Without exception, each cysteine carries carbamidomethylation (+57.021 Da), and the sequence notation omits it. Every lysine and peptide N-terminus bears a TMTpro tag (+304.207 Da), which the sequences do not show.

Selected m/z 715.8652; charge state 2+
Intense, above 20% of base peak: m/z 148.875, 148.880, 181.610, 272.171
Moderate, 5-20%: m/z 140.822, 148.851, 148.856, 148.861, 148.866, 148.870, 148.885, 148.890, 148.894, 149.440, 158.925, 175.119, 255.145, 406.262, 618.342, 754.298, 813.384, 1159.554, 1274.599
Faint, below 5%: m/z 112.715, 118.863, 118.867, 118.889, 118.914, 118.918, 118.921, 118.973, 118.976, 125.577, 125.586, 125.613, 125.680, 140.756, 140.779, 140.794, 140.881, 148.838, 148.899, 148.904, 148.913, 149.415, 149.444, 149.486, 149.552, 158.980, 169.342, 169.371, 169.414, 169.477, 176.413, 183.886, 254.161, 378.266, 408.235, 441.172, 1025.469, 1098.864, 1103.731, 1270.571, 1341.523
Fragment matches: [(175.119, "y(1)"), (272.171, "y(2)"), (813.384, "y(7)"), (1025.469, "y(9)"), (406.262, "b(1)"), (618.342, "b(3)"), (1159.554, "b(8)"), (254.161, "y(2)-H2O"), (255.145, "y(2)-NH3"), (378.266, "a(1)"), (441.172, "PNND internal")]
Top hit: TPDTPNNDPR
Confidence: 90%
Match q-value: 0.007
From protein: Serine/threonine-protein kinase N2 (PKN2, Q16513)
Position in protein: 121-130
Protein's organism: Homo sapiens
Measured neutral mass: 1429.716 Da

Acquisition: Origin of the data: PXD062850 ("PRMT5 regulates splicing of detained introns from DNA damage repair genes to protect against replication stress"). Sampled organism(s): Homo sapiens. Sample details: material: Merkel cell carcinoma cells. Enzyme used for proteolysis: trypsin. Recorded with HCD fragmentation (instrument: Orbitrap Eclipse).